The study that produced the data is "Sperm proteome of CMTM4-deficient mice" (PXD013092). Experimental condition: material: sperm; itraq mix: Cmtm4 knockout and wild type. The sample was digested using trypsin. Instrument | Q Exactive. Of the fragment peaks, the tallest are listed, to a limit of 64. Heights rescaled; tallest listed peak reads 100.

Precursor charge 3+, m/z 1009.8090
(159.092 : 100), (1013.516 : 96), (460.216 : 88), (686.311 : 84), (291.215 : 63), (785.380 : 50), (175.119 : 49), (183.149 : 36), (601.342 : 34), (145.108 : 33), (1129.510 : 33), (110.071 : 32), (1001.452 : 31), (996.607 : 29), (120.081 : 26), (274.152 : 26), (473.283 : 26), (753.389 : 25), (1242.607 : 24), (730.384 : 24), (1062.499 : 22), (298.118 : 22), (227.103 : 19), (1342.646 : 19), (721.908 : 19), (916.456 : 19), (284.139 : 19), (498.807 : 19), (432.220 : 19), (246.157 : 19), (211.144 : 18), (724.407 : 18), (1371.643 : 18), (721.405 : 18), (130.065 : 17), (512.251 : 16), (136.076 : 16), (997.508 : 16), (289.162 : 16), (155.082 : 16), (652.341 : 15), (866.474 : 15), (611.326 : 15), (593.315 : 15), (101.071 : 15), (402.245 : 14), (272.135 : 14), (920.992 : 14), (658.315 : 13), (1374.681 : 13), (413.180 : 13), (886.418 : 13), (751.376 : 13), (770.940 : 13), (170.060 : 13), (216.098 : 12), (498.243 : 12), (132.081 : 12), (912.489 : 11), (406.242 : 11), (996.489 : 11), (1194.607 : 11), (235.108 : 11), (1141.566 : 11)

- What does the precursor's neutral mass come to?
  Neutral mass = 3 × (m/z − 1.00728) = 3026.405 Da.

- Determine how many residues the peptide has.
  Number of residues: 24.

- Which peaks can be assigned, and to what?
  175.119: y1
289.162: y2
402.245: y3
473.283: y4
601.342: y5
730.384: y6
916.456: y7
1013.516: y8
1141.566: y9
1342.646: y11
274.152: b1
460.216: b3
686.311: b5
785.380: b6
1001.452: b8
1129.510: b9
1242.607: b10
1371.643: b11
272.135: y2-NH3
996.489: y8-NH3
1062.499: y17-H2O^2
246.157: a1
432.220: a3
658.315: a5
216.098: internal QS
227.103: internal EP
284.139: internal PW
413.180: internal PWE
101.071: immonium Q
159.092: immonium W
145.108: cleaved tag

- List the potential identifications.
  [iTRAQ4plex]-EGEPEVTDQLEWQSNQPWEQALNR [99%]

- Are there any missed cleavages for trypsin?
  No missed sites.

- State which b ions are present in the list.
  b1, b3, b5, b6, b8, b9, b10 and b11.

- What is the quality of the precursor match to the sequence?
  The deviation from the calculated m/z of 1009.8115 is -2.5 ppm.

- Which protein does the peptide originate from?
  Apolipoprotein E (Apoe, P08226), residues 19 to 42.